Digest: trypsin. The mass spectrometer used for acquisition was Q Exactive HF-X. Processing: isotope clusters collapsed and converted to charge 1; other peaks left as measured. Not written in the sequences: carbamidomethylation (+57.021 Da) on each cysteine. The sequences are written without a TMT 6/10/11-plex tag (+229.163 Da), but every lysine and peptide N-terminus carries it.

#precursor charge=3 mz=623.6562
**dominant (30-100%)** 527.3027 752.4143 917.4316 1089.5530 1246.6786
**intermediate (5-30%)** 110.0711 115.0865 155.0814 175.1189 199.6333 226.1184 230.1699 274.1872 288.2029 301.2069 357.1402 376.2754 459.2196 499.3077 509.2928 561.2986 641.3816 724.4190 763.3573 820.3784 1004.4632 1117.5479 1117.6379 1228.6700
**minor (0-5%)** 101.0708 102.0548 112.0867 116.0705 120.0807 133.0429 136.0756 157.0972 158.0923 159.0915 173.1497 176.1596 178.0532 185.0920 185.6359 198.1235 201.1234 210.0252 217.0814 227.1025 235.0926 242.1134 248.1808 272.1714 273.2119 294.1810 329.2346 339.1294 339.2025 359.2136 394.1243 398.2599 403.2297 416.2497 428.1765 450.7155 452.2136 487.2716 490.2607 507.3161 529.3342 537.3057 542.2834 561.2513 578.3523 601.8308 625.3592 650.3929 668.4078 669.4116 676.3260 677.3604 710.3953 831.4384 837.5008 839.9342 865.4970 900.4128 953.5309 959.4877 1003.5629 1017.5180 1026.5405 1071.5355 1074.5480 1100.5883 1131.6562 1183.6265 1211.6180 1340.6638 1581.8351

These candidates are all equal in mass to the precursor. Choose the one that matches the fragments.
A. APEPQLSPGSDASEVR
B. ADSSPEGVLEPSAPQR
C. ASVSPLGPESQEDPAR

APEPQLSPGSDASEVR (A).

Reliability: 99%
Ion assignments:
- y1, 175.1189
- y2, 274.1872
- y3, 403.2297
- y4, 490.2607
- y5, 561.2986
- y6, 676.3260
- y7, 763.3573
- y8, 820.3784
- y9, 917.4316
- y9++, 459.2196
- y10, 1004.4632
- y11, 1117.5479
- b1, 301.2069
- b2, 398.2599
- b3, 527.3027
- b5, 752.4143
- b6, 865.4970
- y1-NH3, 158.0923
- y9-NH3, 900.4128
- b3-H2O, 509.2928
- a1, 273.2119
- a3, 499.3077
- a5, 724.4190
- a6, 837.5008
- int(PG), 155.0814
- int(SP-CO), 157.0972
- int(SP), 185.0920
- int(PQ-CO), 198.1235
- int(LS), 201.1234
- int(SE), 217.0814
- int(PQ), 226.1184
- int(PE), 227.1025
- int(SPG), 242.1134
- int(PQL), 339.2025
- int(PGSD), 357.1402
- int(PGSDA), 428.1765
- int(PEPQ), 452.2136
- immonium Q, 101.0708
- immonium E, 102.0548
- immonium R-NH3, 112.0867
- tag ion, 230.1699